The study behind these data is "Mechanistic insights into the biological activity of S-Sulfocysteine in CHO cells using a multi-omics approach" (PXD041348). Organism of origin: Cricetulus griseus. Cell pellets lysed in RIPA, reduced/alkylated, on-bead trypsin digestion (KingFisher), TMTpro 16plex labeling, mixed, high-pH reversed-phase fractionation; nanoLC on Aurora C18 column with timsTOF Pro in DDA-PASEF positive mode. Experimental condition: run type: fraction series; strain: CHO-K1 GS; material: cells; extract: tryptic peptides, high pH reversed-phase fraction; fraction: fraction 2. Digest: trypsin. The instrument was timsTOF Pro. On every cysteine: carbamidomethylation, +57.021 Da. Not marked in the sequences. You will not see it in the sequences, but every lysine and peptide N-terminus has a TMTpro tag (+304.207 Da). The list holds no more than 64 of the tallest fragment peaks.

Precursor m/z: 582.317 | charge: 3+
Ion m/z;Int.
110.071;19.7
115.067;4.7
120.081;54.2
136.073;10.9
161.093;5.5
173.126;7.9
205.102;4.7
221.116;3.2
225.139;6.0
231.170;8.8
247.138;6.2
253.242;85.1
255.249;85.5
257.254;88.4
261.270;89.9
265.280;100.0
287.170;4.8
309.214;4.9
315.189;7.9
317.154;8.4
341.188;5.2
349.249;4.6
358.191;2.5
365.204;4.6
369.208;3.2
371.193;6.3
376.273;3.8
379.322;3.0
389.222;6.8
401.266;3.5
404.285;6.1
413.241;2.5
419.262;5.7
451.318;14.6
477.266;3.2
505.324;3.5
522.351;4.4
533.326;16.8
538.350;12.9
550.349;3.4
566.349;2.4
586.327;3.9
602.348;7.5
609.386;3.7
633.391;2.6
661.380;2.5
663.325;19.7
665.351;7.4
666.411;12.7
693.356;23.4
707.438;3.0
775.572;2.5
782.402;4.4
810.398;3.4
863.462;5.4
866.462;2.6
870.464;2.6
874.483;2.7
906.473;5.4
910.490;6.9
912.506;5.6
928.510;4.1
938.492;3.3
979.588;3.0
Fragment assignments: 451.318: y1+; 538.350: y2+; 609.386: y3+; 666.411: y4+; 404.285: b1+; 533.326: b2+; 693.356: b3+; 863.462: b5+; 389.222: y5-H2O++; 505.324: a2+; 665.351: a3+
What it could be: {"VECLGSEGASK": "90%"}
Modified residues: only the fixed ones; Bonds covered: 8 of 10; Measured neutral mass: 1743.929 Da